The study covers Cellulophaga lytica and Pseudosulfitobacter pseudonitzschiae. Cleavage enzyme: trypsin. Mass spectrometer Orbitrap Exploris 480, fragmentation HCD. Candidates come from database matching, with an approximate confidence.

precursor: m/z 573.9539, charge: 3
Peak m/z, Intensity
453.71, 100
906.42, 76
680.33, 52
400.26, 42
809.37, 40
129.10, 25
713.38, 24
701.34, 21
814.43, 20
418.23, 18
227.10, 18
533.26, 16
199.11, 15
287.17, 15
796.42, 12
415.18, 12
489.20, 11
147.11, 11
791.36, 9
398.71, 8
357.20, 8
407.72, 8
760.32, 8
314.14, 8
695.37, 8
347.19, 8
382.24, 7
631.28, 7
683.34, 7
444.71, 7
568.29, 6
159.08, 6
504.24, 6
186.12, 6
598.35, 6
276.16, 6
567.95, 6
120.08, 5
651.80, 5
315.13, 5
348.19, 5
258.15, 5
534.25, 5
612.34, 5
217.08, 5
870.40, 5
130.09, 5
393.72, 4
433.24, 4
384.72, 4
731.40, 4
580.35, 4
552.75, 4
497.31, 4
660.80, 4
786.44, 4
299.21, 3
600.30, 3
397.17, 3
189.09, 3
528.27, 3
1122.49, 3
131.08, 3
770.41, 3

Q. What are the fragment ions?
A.
Imm-F 120.08
y(1)-H2O 129.10
y(1)-NH3 130.09
a(2) 131.08
y(1) 147.11
b(2) 159.08
int GK 186.12
int TD-CO 189.09
int PT 199.11
int TD 217.08
int PE 227.10
y(2)-H2O 258.15
y(2) 276.16
b(3) 287.17
int GKI 299.21
int PTD 314.14
y(3) 347.19
b(7)-H2O++ 348.19
b(7)++ 357.20
b(4)-H2O 382.24
b(8)-H2O++ 398.71
b(4) 400.26
b(8)++ 407.72
int PTDT 415.18
y(4) 418.23
y(8)-H2O++ 444.71
y(8)++ 453.71
int PEFD 489.20
b(5) 497.31
y(9)++ 504.24
y(5) 533.26
y(10)-H2O++ 552.75
parent-H2O+++ 567.95
parent-H2O+++ isotope 568.29
b(6)-H2O 580.35
b(6) 598.35
int PEFDAA 631.28
y(12)-H2O++ 651.80
y(12)++ 660.80
y(6) 680.33
b(7)-H2O 695.37
b(7) 713.38
a(8) 786.44
y(7)-H2O 791.36
b(8)-H2O 796.42
y(7) 809.37
b(8) 814.43
y(8) 906.42
y(10) 1122.49

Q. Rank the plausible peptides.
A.
1) TGKIPTDTPEFDAAEK, probability 99%

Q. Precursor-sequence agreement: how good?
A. Calc. m/z 573.9527, error +2.1 ppm.

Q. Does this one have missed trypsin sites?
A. missed=1; after K3.

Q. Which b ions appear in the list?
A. b2, b3, b4, b5, b6, b7 and b8.

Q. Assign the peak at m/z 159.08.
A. The ion b(2) gives the peak at m/z 159.08; it corresponds to the first 2 residues (TG), charge 1+.